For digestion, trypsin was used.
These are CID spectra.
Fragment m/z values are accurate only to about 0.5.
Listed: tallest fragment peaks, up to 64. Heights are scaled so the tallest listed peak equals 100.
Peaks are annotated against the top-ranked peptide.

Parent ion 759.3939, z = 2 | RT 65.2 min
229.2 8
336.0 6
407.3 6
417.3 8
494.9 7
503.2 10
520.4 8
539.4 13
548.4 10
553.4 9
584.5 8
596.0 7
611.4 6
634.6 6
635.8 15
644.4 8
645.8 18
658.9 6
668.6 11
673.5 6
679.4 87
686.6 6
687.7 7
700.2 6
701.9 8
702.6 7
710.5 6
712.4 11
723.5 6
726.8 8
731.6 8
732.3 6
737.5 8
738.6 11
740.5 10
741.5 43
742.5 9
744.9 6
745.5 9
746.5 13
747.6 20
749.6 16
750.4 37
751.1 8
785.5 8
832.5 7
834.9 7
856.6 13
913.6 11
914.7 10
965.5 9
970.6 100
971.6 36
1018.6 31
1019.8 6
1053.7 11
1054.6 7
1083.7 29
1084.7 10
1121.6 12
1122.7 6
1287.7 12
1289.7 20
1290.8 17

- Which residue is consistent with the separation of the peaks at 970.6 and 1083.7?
  The residue matching the gap of 113.1 is leucine or isoleucine (L/I), residue mass 113.1.

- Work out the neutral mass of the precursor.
  1516.773 Da, obtained as 2 × (m/z − 1.00728).

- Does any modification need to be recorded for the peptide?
  No, none to report.

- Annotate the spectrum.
  m/z 229.2: y2
m/z 553.4: y5
m/z 668.6: y6
m/z 856.6: y8
m/z 913.6: y9
m/z 970.6: y10
m/z 1083.7: y11
m/z 1287.7: y13
m/z 548.4: b5
m/z 965.5: b10
m/z 1121.6: b11
m/z 1289.7: b13
m/z 737.5: y7-H2O
m/z 417.3: b4-H2O
m/z 745.5: b8-H2O
m/z 832.5: b9-H2O
m/z 407.3: a4
m/z 520.4: a5
m/z 750.4: precursor-H2O²⁺
m/z 971.6: y10+i
m/z 1084.7: y11+i
m/z 1122.7: b11+i
m/z 1290.8: b13+i

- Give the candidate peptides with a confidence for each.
    VMGFIGGTSDRPAPI (0.99)

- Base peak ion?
  Assignment for m/z 970.6: y10, i.e. the last 10 residues (GGTSDRPAPI), charge 1+.

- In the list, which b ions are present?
  b5, b10, b11 and b13.

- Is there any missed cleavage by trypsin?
  Zero.

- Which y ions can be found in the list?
  y2, y5, y6, y8, y9, y10, y11 and y13.